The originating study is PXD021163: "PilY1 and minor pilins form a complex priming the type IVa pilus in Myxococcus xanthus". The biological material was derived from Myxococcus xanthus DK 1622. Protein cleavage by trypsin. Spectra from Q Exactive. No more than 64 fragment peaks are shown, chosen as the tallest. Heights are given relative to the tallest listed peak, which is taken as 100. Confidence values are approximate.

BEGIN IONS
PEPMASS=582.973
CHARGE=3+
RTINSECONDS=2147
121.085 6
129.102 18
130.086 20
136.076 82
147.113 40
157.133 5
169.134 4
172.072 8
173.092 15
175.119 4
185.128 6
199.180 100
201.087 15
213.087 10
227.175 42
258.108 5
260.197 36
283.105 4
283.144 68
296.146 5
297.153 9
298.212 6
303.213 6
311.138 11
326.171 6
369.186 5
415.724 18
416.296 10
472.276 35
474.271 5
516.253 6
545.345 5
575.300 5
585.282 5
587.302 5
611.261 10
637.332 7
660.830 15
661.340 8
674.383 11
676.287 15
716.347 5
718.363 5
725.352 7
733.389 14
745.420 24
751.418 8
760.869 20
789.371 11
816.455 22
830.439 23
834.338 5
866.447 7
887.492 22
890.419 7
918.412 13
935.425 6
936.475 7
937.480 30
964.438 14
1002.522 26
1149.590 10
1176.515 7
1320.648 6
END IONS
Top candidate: LLAEGNFDAAAEEIRK
ID confidence: 99%
Chemical formula: C76H123N21O26
Share of listed intensity explained: 48%
Cleavages seen: 13 of 15
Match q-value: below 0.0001
Source protein: Tetratricopeptide repeat protein (MXAN_5319, Q1D1K3)
Position in protein: 629-644
Protein's organism: Myxococcus xanthus
Neutral mass: 1745.897 Da
What each peak is: y1-18 (129.10); y1-17 (130.09); y1 (147.11); int. LA-28 (157.13); int. GN (172.07); int. AE-28 (173.09); int. LA (185.13); a2 (199.18); int. AE (201.09); b2 (227.18); int. AEG (258.11); b3 (298.21); y2 (303.21); y3 (416.30); y4 (545.35); y10^2 (575.30); y12^2 (660.83); y5 (674.38); y13-18^2 (716.35); y13^2 (725.35); y6 (745.42); y14^2 (760.87); y7 (816.46); y8 (887.49); y9 (1002.52); y10 (1149.59); y12 (1320.65)